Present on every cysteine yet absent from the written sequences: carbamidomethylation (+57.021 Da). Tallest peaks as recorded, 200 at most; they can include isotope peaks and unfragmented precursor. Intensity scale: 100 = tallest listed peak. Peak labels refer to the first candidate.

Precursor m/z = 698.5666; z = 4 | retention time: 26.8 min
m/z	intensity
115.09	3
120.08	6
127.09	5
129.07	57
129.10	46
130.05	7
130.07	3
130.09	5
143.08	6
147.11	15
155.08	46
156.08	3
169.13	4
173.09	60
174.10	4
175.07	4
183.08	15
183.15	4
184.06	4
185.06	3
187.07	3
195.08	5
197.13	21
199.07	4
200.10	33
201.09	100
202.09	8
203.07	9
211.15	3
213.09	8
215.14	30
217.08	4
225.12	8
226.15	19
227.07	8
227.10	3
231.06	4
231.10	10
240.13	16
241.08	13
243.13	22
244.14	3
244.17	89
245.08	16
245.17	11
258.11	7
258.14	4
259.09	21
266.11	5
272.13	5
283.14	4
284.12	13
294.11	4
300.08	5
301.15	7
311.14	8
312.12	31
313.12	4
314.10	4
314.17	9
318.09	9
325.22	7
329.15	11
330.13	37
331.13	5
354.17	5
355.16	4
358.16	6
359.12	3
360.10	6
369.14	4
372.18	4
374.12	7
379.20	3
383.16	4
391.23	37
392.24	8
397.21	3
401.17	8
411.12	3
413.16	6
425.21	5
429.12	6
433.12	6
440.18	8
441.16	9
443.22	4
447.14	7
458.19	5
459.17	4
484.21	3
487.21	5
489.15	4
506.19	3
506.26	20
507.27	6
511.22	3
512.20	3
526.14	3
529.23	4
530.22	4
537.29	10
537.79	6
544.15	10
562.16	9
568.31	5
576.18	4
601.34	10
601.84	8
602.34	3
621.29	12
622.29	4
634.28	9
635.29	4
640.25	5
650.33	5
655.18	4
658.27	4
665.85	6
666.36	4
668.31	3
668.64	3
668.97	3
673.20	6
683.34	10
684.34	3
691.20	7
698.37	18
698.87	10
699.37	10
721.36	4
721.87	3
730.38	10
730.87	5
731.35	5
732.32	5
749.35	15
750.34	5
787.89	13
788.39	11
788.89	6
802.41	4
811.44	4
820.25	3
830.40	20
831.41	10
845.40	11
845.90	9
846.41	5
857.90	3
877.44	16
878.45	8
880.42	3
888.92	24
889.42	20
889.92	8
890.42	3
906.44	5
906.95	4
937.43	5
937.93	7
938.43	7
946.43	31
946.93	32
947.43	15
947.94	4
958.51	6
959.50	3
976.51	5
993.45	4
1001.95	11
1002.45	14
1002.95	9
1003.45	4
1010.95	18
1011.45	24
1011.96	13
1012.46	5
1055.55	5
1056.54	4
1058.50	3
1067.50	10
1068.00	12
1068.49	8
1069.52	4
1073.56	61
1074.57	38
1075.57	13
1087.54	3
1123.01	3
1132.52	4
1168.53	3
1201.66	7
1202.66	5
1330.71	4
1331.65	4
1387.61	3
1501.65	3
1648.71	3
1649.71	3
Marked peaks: y(1) = 147.11; y(2) = 244.17; y(3) = 391.23; y(4) = 506.26; y(5) = 621.29; y(6) = 749.35; y(7) = 877.44; y(8) = 976.51; y(9) = 1073.56; y(9)++ = 537.29; y(10) = 1201.66; y(10)++ = 601.34; y(11) = 1330.71; y(11)++ = 665.85; y(12)++ = 730.38; y(13)++ = 787.89; y(14)++ = 845.40; y(15)++ = 888.92; y(16)++ = 946.43; y(17)++ = 1010.95; y(18)++ = 1067.50; b(2) = 129.07; b(3) = 200.10; b(4) = 329.15; b(5) = 458.19; b(6) = 529.23; b(7) = 658.27; y(1)-H2O = 129.10; y(1)-NH3 = 130.09; y(2)-H2O = 226.15; y(6)-NH3 = 732.32; y(8)-H2O = 958.51; y(9)-H2O = 1055.55; y(16)-H2O++ = 937.43; y(16)-NH3++ = 937.93; y(17)-H2O++ = 1001.95; y(18)-H2O++ = 1058.50; y(19)-H2O++ = 1123.01; b(4)-H2O = 311.14; b(5)-H2O = 440.18; b(6)-H2O = 511.22; a(4) = 301.15; internal AA-CO = 115.09; internal AA = 143.08; internal PV-CO = 169.13; internal AE-CO = 173.09; internal DS-CO = 175.07; internal AE-H2O = 183.08; internal DS-H2O = 185.06; internal PV = 197.13; internal AE = 201.09; internal DS = 203.07; internal EL-CO = 215.14; internal ED-CO = 217.08; internal EL-H2O = 225.12; internal ED-H2O = 227.07; internal DD = 231.06; internal EE-CO = 231.10; internal EK-H2O = 240.13; internal EE-H2O = 241.08; internal EL = 243.13; internal ED = 245.08; internal EK = 258.14; internal EE = 259.09; internal AAE = 272.13; internal DSD-H2O = 300.08; internal AEE-H2O = 312.12; internal AEL = 314.17; internal DSD = 318.09; internal KPV = 325.22; internal AEE = 330.13; internal LED = 358.16; internal QDD = 359.12; internal DDE = 360.10; internal DEE = 374.12; internal AAEE = 401.17; internal DSDD = 433.12; internal EAEL = 443.22; internal EDSD = 447.14; internal EEAE = 459.17; internal KQDD = 487.21; internal DDEE = 489.15; internal QDDF = 506.19; internal PVKQD = 568.31; internal PVKQDD = 683.34; immonium F = 120.08; b(2) isotope = 130.07; internal AE-CO isotope = 174.10; internal AE isotope = 202.09; internal EL isotope = 244.14; y(2) isotope = 245.17; internal AEE-H2O isotope = 313.12; internal AEE isotope = 331.13; y(3) isotope = 392.24; y(4) isotope = 507.27; y(9)++ isotope = 537.79; y(10)++ isotope = 601.84; y(10)++ 2nd isotope = 602.34; y(5) isotope = 622.29; y(11)++ isotope = 666.36; internal PVKQDD isotope = 684.34; y(12)++ isotope = 730.87; y(13)++ isotope = 788.39; y(13)++ 2nd isotope = 788.89; y(14)++ isotope = 845.90; y(14)++ 2nd isotope = 846.41; y(7) isotope = 878.45; y(15)++ isotope = 889.42; y(15)++ 2nd isotope = 889.92; y(15)++ 3rd isotope = 890.42; y(16)-NH3++ isotope = 938.43; y(16)++ isotope = 946.93; y(16)++ 2nd isotope = 947.43; y(16)++ 3rd isotope = 947.94; y(8)-H2O isotope = 959.50; y(17)-H2O++ isotope = 1002.45; y(17)-H2O++ 2nd isotope = 1002.95; y(17)-H2O++ 3rd isotope = 1003.45; y(17)++ isotope = 1011.45; y(17)++ 2nd isotope = 1011.96; y(17)++ 3rd isotope = 1012.46; y(9)-H2O isotope = 1056.54; y(18)++ isotope = 1068.00; y(18)++ 2nd isotope = 1068.49; y(9) isotope = 1074.57; y(9) 2nd isotope = 1075.57; y(10) isotope = 1202.66
Interpretation: GAAEEAELEDSDDEEKPVKQDDFPK 99%
Molecular formula: C117H179N29O50 | Cleavages seen: 23 of 24 | Observed mass: 2790.237 Da | Residues the ladder does not order: G1-A2

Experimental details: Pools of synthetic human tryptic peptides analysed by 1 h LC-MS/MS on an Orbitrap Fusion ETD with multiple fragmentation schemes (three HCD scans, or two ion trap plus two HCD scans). Sample conditions: run type: standard. Spectra were acquired by HCD fragmentation. The sample consists of synthetic peptides.